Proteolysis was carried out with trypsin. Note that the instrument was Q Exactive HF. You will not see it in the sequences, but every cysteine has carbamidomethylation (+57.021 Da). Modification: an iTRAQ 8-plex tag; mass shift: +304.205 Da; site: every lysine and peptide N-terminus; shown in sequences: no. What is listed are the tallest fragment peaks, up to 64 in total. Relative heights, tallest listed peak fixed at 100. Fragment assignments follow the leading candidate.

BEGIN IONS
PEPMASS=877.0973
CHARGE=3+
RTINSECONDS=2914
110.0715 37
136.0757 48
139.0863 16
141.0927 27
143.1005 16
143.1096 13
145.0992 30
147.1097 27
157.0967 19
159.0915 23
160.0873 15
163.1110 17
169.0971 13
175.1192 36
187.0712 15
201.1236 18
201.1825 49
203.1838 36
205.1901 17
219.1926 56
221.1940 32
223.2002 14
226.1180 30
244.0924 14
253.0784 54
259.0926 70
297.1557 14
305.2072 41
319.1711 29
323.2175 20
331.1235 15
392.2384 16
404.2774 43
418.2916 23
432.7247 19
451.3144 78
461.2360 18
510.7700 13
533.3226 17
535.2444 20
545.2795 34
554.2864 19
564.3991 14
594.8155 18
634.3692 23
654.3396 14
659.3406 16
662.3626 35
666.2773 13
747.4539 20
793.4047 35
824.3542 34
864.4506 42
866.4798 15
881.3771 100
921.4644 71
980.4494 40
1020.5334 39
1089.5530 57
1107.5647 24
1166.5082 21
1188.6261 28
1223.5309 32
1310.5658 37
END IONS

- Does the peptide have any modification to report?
  Nope.

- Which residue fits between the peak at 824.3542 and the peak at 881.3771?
  gap=57.0229; residue=glycine (G); residue mass=57.0215

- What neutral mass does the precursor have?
  Computed: 2628.270 Da. Method: (m/z − 1.00728) × 3.

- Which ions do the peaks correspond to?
  157.0967,internal GV
160.0873,y3++
175.1192,y1
187.0712,internal GE
201.1236,internal LS
244.0924,internal GGE
259.0926,internal EE
319.1711,y3
331.1235,internal SGGE
404.2774,b1
533.3226,b2
535.2444,y5
634.3692,a3
662.3626,b3
666.2773,y6
793.4047,b4
824.3542,y8
864.4506,b5
881.3771,y9
921.4644,b6
980.4494,y10
1020.5334,b7
1089.5530,b8-H2O
1107.5647,b8
1166.5082,y12
1188.6261,b9-H2O
1223.5309,y13
1310.5658,y14

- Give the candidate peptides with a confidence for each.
  VEEMAGVSVLSGGEVGGTMSEGSR (99%)

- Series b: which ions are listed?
  b1, b2, b3, b4, b5, b6, b7 and b8.

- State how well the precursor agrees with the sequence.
  The calculated m/z equals 877.0965; accordingly, the error equals +0.9 ppm.

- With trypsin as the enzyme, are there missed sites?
  The peptide contains none.